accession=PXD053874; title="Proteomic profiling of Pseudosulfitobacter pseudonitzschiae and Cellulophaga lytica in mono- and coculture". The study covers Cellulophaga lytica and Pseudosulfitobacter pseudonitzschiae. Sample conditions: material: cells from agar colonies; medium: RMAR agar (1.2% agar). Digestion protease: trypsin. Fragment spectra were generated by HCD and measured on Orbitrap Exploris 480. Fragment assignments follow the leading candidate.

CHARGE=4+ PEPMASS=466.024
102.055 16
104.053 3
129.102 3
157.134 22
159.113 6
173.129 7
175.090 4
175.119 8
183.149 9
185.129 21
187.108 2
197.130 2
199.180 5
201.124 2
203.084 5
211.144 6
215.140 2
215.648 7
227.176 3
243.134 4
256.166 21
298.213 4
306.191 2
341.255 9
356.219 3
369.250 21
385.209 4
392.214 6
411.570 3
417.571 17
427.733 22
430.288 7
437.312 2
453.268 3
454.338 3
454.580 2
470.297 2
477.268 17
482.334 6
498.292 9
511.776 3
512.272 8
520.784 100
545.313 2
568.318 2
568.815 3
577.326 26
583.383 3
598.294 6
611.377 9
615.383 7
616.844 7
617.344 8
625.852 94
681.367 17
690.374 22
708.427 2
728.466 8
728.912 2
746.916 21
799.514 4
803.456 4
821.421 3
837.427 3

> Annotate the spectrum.
- 102.055: imm. E
- 157.134: a2
- 159.113: int(SV-CO)
- 173.129: int(LS-CO)
- 175.119: y1
- 183.149: int(PL-CO)
- 185.129: b2
- 187.108: int(SV)
- 199.180: int(LI-CO)
- 201.124: int(LS)
- 211.144: int(PL)
- 215.140: int(IE-CO)
- 215.648: y3 2+
- 227.176: int(LI)
- 243.134: int(IE)
- 256.166: b3
- 298.213: int(ALI)
- 341.255: a4
- 356.219: int(LIE)
- 369.250: b4
- 392.214: y6 2+
- 417.571: y11 3+
- 427.733: y7 2+
- 430.288: y3
- 453.268: int(LIEP)
- 454.338: a5
- 477.268: y8 2+
- 482.334: b5
- 511.776: y9-H2O 2+
- 512.272: y9-NH3 2+
- 520.784: y9 2+
- 545.313: y4
- 568.318: y10-H2O 2+
- 568.815: y10-NH3 2+
- 577.326: y10 2+
- 583.383: a6
- 611.377: b6
- 616.844: y11-H2O 2+
- 617.344: y11-NH3 2+
- 625.852: y11 2+
- 681.367: y12-H2O 2+
- 690.374: y12 2+
- 708.427: b7
- 746.916: y13 2+
- 803.456: y14 2+
- 837.427: y7-NH3

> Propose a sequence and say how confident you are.
LAALIEPLSVATHDVRR
Probability: 0.99

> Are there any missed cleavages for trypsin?
Yes; the enzyme missed 1, after R16.

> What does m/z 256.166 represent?
The peak at m/z 256.166 is the ion b3, which here means the first 3 residues (LAA), charge 1+.

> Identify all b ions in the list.
b2, b3, b4, b5, b6 and b7.

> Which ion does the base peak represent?
m/z: 520.784 | Ion: y9 2+ | Description: the last 9 residues (SVATHDVRR), charge 2+